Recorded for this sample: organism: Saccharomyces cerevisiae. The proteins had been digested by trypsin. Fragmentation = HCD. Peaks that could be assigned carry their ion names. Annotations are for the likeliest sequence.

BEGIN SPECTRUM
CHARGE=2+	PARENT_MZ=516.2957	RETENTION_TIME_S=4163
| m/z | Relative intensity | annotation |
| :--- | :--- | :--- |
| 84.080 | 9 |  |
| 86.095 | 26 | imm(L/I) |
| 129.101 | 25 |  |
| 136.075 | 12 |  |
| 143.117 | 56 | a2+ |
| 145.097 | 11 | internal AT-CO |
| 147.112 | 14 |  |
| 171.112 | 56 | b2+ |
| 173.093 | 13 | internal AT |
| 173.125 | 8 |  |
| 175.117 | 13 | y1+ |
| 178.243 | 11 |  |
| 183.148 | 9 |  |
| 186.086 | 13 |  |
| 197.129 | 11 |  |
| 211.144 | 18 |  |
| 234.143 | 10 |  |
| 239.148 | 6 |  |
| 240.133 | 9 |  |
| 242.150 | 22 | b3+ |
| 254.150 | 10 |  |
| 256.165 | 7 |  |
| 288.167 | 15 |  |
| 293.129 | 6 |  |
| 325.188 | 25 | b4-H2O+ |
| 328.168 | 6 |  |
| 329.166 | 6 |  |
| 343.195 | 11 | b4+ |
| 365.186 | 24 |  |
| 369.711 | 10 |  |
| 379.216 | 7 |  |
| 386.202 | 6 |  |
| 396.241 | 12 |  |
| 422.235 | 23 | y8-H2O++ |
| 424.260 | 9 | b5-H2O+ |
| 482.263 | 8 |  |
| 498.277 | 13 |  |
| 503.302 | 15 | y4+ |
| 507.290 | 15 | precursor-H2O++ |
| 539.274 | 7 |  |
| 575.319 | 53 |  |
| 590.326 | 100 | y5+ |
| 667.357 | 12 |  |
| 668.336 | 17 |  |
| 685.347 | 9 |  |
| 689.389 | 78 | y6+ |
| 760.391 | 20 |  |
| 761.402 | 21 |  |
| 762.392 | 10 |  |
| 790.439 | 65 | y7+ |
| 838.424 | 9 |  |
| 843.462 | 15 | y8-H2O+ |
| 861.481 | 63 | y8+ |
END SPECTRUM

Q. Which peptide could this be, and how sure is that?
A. GLATVSNLTR (prob. 0.99)

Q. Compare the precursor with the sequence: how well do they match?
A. theoretical_mz=516.2958; error=-0.3 ppm.

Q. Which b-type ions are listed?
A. b2, b3 and b4.

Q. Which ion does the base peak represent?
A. What appears at m/z 590.326 is y5+, namely the last 5 residues (SNLTR), charge 1+.

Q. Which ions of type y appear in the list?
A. y1, y4, y5, y6, y7 and y8.